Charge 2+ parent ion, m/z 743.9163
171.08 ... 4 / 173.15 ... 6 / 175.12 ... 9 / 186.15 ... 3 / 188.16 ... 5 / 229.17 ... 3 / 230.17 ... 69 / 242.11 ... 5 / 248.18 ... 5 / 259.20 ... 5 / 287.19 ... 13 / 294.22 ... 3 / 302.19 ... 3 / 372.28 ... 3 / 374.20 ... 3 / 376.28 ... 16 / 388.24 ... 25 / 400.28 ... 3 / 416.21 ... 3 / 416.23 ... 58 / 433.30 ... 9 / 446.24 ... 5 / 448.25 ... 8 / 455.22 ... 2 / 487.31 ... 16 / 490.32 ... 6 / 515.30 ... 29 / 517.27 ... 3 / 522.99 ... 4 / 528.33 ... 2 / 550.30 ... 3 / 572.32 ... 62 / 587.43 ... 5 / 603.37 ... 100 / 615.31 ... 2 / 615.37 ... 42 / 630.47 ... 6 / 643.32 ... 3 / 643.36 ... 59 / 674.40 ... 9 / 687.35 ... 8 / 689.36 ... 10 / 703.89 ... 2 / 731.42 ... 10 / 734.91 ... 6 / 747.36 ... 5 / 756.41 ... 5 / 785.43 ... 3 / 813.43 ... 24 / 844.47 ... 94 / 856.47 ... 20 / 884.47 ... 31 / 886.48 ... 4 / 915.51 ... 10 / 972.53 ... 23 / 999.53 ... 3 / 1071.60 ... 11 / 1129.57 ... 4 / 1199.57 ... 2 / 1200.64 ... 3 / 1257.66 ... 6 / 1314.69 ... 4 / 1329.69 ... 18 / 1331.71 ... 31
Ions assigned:
376.28,y1 +K[+229.1629]
433.30,y2 +G
490.32,y3 +G
603.37,y4 +P[+15.9949]
674.40,y5 +A
731.42,y6 +G
844.47,y7 +P[+15.9949]
915.51,y8 +A
972.53,y9 +G
1071.60,y10 +V
1200.64,y11 +E
287.19,b1 +[+229.1629]-G
416.23,b2 +E
515.30,b3 +V
572.32,b4 +G
643.36,b5 +A
756.41,b6 +P[+15.9949]
813.43,b7 +G
884.47,b8 +A
259.20,a1
388.24,a2
487.31,a3
615.37,a5
785.43,a7
856.47,a8
734.91,parent-H2O++
171.08,int P[+15.9949]G
242.11,int GAP[+15.9949]
230.17,tag ion
Sequence: [+229.1629]-GEVGAP[+15.9949]GAP[+15.9949]GGK[+229.1629] (90%)
Calculated monoisotopic mass: 1485.8193 Da; Error: -0.8 ppm; Matched intensity: 80%; Bond coverage: 11 of 11; Protein: Collagen alpha-1(III) chain (Col3a1, P08121); Location: 662-673; Protein's organism: Mus musculus; Measured neutral mass: 1485.818 Da; Residues whose order the peaks leave open: none

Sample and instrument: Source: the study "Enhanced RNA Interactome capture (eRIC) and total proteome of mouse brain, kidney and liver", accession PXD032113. Source species: Mus musculus. Sample details: strain: C57BL/6J; genotype: wild type. The protease used was trypsin. MS instrument: Orbitrap Fusion Lumos.